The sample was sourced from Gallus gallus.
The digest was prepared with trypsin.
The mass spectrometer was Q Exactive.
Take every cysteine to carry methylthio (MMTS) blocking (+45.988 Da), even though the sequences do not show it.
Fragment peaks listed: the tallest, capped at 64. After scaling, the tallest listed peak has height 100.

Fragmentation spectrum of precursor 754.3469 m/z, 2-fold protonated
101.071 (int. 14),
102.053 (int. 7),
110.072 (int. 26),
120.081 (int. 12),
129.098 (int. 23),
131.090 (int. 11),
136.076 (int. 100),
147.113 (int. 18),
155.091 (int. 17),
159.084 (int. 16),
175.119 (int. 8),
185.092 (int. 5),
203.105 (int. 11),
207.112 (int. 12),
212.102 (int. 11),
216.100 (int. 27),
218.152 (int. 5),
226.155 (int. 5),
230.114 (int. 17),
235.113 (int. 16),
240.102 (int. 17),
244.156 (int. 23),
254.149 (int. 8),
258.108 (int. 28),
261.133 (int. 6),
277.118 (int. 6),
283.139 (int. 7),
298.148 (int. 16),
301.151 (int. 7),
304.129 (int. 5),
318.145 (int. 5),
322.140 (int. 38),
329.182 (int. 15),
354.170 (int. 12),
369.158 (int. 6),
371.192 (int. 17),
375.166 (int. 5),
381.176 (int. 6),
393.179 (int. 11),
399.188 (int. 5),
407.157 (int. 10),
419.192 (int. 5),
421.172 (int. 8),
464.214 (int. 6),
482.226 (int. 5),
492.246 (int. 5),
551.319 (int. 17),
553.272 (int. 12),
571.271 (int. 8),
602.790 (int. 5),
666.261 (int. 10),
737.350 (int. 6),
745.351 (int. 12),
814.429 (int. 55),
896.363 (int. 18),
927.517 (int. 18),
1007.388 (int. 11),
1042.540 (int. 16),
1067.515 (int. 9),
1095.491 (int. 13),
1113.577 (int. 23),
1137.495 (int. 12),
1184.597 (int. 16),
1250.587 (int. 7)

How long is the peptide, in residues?
Residue count: 13.

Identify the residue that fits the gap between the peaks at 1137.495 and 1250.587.
The step is 113.092; leucine or isoleucine (L/I) has residue mass 113.084 and matches it.

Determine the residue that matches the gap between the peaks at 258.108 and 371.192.
Spacing 113.084 -> leucine or isoleucine (L/I), residue mass 113.084.

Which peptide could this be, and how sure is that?
1. QELLQTEGNQCAK (99%)

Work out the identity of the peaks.
258.108: b2
896.363: y8
147.113: y1
371.192: b3
230.114: a2
240.102: b2-H2O
101.071: a1
1137.495: y10
745.351: parent-H2O++
354.170: b3-NH3
1007.388: y9-NH3
666.261: y6
1250.587: y11
218.152: y2

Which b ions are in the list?
b2 and b3.

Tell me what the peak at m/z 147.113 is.
The peak at m/z 147.113 belongs to y1, i.e. the last residue (K), charge 1+.

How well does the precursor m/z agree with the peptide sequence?
We calculate m/z 754.3476, so the error is -0.9 ppm.